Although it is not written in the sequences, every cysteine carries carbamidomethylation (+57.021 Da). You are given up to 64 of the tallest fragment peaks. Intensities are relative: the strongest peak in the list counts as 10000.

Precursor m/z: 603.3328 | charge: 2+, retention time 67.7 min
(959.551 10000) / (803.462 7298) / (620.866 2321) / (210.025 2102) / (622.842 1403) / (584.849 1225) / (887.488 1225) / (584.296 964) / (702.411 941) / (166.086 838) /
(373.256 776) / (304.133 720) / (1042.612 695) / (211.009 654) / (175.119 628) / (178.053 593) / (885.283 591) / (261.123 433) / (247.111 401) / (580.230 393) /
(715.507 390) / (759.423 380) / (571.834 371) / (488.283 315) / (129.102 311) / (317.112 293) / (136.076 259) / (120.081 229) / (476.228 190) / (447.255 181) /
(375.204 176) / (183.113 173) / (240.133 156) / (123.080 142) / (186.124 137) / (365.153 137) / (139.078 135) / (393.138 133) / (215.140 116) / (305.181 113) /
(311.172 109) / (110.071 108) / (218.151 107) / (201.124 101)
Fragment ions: 175.12 [y1], 183.11 [b2-CH4SO], 201.12 [internal-VT], 215.14 [internal-TL], 240.13 [b3-CH4SO], 247.11 [b2], 304.13 [b3], 373.26 [y3], 488.28 [y4], 702.41 [y6], 803.46 [y7], 959.55 [y9]
Leading candidate: VM[Oxidation]GVTTLDVVR
Confidence in the match: 0.99
Also possible: none close
Elemental formula: C51H92N14O17S | Monoisotopic mass: 1204.6486 Da | Mass error: +2.1 ppm | Measured neutral mass: 1204.651 Da | Residues the ladder does not order: V1-M2, T6-L7

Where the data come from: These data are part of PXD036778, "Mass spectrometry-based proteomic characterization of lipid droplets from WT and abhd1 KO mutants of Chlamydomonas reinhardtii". The sample analysed here came from Chlamydomonas reinhardtii. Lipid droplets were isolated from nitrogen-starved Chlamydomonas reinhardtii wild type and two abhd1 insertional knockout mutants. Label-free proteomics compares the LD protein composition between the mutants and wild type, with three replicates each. Sample conditions: material: isolated lipid droplets; treatment: nitrogen starvation; genotype: abhd1-2 knockout. enzyme=trypsin. Measurements were performed with Q Exactive HF as the instrument.